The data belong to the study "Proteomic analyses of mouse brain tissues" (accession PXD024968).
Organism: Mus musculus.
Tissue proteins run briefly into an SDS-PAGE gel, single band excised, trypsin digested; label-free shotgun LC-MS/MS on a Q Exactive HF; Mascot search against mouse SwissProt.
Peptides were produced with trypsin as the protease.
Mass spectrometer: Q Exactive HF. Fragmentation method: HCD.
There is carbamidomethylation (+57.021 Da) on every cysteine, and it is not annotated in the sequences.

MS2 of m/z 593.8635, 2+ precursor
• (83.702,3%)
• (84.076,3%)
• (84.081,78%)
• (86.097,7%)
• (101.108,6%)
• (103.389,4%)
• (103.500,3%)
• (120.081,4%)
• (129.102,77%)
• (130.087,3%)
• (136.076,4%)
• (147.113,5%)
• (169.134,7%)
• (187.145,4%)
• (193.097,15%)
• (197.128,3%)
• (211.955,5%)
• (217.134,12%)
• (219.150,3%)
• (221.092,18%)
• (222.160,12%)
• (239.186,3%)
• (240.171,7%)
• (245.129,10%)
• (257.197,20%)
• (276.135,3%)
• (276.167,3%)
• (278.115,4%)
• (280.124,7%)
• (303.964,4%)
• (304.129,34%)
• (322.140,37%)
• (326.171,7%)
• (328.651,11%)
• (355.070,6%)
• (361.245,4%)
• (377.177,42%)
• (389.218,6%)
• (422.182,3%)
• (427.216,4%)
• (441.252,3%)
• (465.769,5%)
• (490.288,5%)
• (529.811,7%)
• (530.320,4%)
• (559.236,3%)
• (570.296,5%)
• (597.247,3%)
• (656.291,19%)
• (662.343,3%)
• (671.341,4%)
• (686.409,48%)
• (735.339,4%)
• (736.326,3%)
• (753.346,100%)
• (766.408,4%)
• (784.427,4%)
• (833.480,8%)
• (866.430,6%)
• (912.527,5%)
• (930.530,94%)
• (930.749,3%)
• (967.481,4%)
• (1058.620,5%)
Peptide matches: {"KKPFPVETLK": 0.99}
Chemical formula: C57H95N13O14; Mass error: +0.3 ppm; Share of listed intensity explained: 49%; Cleavages seen: 7 of 9
Peaks accounted for: y8 930.530, imm(K-NH3) 84.081, y1-H2O 129.102, y6 686.409, b2 257.197, y7 833.480, y9(2+) 529.811, imm(L/I) 86.097, b2-NH3 240.171, internal PVE 326.171, a1 101.108, internal PFPVE 570.296, y4 490.288, y8(2+) 465.769, y8-H2O 912.527, y1 147.113, y9 1058.620, y3 361.245, internal PFPVET 671.341, imm(F) 120.081, internal PVET 427.216, internal PFPV 441.252, b2-H2O 239.186, y1-NH3 130.087
Probable co-eluting peptide: GYTLPPHCSR (2+, m/z 594.28): b2 221.092, b3 322.140, y3 422.182, y5 656.291, y6 753.346, y7 866.430, y8 967.481